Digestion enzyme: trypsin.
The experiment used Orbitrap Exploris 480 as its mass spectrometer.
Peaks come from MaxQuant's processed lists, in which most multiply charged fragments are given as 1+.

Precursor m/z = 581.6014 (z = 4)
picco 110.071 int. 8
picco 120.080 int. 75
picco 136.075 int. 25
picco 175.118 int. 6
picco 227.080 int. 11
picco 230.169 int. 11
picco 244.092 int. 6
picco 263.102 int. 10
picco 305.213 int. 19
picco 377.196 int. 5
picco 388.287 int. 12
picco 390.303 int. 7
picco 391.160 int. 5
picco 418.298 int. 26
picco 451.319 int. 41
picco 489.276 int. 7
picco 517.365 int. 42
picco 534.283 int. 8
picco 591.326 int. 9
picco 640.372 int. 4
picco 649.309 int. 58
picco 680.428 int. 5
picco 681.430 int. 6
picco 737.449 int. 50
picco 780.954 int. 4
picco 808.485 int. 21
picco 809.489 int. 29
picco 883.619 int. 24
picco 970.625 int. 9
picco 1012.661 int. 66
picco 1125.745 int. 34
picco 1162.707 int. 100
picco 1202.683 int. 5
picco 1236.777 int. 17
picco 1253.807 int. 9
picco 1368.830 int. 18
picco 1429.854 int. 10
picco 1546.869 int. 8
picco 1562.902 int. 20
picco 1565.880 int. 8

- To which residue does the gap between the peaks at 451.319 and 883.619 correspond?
  A residue mass of 432.302, that of lysine (K) with a TMTpro tag, matches the observed gap of 432.300.

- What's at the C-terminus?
  Lysine, symbol K.

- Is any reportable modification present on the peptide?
  Yes, a TMTpro tag on the N-terminus, a TMTpro tag on K11 and a TMTpro tag on K12.

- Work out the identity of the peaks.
  y1+ +K(tmtpro) = 451.319, y2+ +K(tmtpro) = 883.619, y3+ +E = 1012.661, y4+ +I = 1125.745, y5+ +Q = 1253.807, y6+ +D = 1368.830, b1+ +(tmtpro)-I = 418.298, b2+ +V = 517.365, b3+ +Y = 680.428, b4+ +G = 737.449, b5+ +A = 808.485, y5-NH3+ = 1236.777, a1+ = 390.303, int DQ = 244.092, int FD = 263.102, int FDQ = 391.160, imm. F = 120.080, imm. Y = 136.075, intact tag = 305.213

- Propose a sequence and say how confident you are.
  (tmtpro)-IVYGAFDQIEK(tmtpro)K(tmtpro)
Posterior probability: 99%

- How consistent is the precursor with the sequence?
  The mass error is -0.2 ppm, as the calculated m/z is 581.6015.

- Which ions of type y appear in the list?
  y1, y2, y3, y4, y5 and y6.